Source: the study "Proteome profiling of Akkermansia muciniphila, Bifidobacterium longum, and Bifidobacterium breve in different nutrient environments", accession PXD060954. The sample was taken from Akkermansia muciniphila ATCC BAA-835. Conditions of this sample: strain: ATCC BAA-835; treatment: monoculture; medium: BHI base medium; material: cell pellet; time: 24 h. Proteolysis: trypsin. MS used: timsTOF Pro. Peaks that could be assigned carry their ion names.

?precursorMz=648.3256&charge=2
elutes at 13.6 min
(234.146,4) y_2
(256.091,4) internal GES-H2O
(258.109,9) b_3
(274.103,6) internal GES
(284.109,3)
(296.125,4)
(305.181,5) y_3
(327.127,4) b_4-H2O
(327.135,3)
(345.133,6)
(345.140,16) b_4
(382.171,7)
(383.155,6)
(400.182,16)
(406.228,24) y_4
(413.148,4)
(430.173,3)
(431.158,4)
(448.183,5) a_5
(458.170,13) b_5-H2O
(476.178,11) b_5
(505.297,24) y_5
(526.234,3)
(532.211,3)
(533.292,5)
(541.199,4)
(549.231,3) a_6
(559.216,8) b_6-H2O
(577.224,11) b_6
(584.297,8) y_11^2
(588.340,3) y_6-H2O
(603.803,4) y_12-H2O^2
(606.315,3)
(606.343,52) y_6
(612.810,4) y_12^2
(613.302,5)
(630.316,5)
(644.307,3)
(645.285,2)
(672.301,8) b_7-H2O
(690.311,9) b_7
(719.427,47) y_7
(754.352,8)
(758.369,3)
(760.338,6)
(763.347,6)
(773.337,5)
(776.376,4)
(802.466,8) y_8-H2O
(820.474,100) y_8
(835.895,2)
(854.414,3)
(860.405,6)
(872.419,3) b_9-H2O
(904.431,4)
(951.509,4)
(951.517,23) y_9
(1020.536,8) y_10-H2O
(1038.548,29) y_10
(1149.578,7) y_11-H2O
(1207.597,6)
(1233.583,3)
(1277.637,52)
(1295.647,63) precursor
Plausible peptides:
- AGESMTLTVTASK: 99%
PTMs: none; Monoisotopic mass: 1294.6439 Da; Matched intensity: 72%; Bonds covered: 11 of 12; Protein match: PEP-CTERM protein-sorting domain-containing protein (Amuc_0952, B2UQP9); Position in protein: 195-207; Precursor neutral mass: 1294.637 Da